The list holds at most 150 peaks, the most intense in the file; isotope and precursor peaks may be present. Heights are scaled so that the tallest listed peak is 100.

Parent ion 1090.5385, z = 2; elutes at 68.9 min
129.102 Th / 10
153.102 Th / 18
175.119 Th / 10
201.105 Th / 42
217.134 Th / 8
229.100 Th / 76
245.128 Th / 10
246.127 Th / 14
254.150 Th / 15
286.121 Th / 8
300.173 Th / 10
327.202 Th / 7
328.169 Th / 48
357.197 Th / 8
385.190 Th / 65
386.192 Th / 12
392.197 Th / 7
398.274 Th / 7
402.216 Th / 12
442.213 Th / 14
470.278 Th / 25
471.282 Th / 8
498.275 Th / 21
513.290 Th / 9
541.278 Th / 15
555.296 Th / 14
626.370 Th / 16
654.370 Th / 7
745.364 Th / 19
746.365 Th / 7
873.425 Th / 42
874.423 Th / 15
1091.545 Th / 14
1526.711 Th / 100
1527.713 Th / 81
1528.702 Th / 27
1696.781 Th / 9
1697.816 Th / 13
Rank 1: GVPMVGIPFFFDQPENMVR
Assignment confidence: probable
Other possibilities: nothing close
Theoretical neutral mass: 2179.0595 Da; Error: +1.4 ppm; Share of listed intensity explained: 77%; Bonds covered: 7 of 18; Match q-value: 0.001; Protein: UDP-glucuronosyltransferase 3A2 (Ugt3a2, Q8JZZ0); Protein positions: 382-400; Precursor neutral mass: 2179.062 Da; Termini: one end was not made by the enzyme; Residues the ladder does not order: G1-P3, V5-G6, P8-D12, P14-V18
What each peak is: 129.102 a2, 175.119 y1, 201.105 internal PM-CO, 217.134 internal PF-CO, 229.100 internal PM, 245.128 internal PF, 254.150 b3, 328.169 internal VPM, 357.197 a4, 385.190 b4, 386.192 b4 iso1, 392.197 internal PFF, 442.213 internal FFF, 498.275 internal PMVGI, 541.278 b6, 626.370 a7, 654.370 b7, 745.364 y6, 746.365 y6 iso1, 873.425 y7, 874.423 y7 iso1, 1526.711 y12, 1527.713 y12 iso1

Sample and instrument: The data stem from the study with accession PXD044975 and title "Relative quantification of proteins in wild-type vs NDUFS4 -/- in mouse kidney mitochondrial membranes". Sample organism: Mus musculus. Recorded for this sample: material: kidney mitochondrial membranes; genotype: wild type; health: healthy; time: age 4-5 weeks. Digestion of the proteins employed trypsin. MS2 spectra: HCD, acquired on Q Exactive HF.